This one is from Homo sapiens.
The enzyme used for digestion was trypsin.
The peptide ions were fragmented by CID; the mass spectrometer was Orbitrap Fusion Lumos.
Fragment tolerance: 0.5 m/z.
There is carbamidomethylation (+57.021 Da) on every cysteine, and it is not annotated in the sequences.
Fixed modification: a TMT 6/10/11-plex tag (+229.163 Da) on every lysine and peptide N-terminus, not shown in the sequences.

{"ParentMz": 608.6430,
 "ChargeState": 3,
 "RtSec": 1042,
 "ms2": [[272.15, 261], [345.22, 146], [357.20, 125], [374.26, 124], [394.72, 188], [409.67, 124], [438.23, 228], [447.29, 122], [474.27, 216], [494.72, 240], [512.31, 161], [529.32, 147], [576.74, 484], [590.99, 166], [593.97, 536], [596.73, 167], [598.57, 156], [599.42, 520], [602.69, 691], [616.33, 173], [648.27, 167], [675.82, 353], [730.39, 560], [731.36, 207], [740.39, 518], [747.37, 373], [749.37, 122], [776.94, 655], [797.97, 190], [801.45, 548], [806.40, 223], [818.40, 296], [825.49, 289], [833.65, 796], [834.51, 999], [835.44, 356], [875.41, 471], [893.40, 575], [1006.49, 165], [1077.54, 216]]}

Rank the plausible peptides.
DESSTGSLAMSTRPR
Probability: 99%

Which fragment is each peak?
272.15 → y2
345.22 → b1
374.26 → y6^2
409.67 → y7^2
438.23 → b7-H2O^2
447.29 → b7^2
474.27 → b2
494.72 → b8-H2O^2
512.31 → y4-NH3
529.32 → y4
602.69 → precursor-H2O^3
616.33 → y5
648.27 → b4
675.82 → y13^2
730.39 → y6-NH3
740.39 → y14^2
747.37 → y6
749.37 → b5
776.94 → b13^2
806.40 → b6
818.40 → y7
825.49 → b14^2
875.41 → b7-H2O
893.40 → b7
1006.49 → b8
1077.54 → b9

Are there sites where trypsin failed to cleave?
Missed cleavages: none.